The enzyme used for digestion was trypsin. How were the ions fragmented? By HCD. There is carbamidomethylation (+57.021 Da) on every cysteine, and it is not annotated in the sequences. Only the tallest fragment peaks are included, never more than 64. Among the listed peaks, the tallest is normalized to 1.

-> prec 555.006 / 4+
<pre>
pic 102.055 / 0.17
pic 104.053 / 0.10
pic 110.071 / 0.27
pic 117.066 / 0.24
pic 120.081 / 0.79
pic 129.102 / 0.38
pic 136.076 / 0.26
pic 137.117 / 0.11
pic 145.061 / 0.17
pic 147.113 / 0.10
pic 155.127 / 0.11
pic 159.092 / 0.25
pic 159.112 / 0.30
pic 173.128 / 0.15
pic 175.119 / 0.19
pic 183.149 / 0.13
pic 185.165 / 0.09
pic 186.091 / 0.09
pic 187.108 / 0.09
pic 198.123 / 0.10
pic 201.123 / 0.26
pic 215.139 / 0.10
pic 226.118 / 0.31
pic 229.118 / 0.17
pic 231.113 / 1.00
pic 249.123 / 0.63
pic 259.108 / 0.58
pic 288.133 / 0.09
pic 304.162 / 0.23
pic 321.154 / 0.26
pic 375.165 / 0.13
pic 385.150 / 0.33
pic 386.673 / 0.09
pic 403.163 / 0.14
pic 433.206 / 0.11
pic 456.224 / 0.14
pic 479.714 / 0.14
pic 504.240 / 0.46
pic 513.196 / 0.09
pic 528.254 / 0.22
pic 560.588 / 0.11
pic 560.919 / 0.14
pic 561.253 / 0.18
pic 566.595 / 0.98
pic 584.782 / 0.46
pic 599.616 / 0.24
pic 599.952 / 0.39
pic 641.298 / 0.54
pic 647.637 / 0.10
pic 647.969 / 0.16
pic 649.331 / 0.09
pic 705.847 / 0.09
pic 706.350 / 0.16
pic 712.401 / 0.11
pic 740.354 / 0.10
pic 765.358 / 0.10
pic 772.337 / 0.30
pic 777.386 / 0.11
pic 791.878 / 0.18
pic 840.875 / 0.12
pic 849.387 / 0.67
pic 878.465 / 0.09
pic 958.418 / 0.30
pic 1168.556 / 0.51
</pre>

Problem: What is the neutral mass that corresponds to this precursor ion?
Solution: It is 2215.995 Da, since (m/z − 1.00728) × 4 gives that value.

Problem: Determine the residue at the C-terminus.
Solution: Arginine, symbol R.

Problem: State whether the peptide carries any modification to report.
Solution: Yes, the peptide has deamidation on N6.

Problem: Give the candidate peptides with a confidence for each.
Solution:
- EFGSVN[+0.9840]GDNKPIWMHAEER [near certain]

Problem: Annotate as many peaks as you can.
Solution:
- y1 +R, 175.12
- y2 +E, 304.16
- y3 +E, 433.21
- y4 +A, 504.24
- y5 +H, 641.30
- y5++, 321.15
- y6 +M, 772.34
- y6++, 386.67
- y7 +W, 958.42
- y7++, 479.71
- y9 +PI, 1168.56
- y9++, 584.78
- y11++ +NK, 705.85
- y13++ +GD, 791.88
- y13+++, 528.25
- y14++ +N[+0.9840], 849.39
- y14+++, 566.60
- y15+++ +V, 599.62
- y17+++ +GS, 647.64
- y14-NH3++, 840.88
- b2-H2O, 259.11
- b4-H2O, 403.16
- a1, 102.06
- a2, 249.12
- int(GS-CO), 117.07
- int(GS), 145.06
- int(SV-CO), 159.11
- int(SV), 187.11
- M immonium, 104.05
- H immonium, 110.07
- F immonium, 120.08
- W immonium, 159.09
- y15+++ isotope, 599.95
- y17+++ isotope, 647.97

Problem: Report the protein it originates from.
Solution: Kinesin light chain 2 (KLC2, Q9H0B6), residues 400 to 418.

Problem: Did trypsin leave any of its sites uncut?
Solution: Count: 0.

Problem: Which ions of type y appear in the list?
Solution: y1, y2, y3, y4, y5, y6, y7, y9, y11, y13, y14, y15 and y17.

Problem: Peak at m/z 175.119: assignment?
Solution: m/z 175.119 is identified as y1, representing the last residue (R), charge 1+.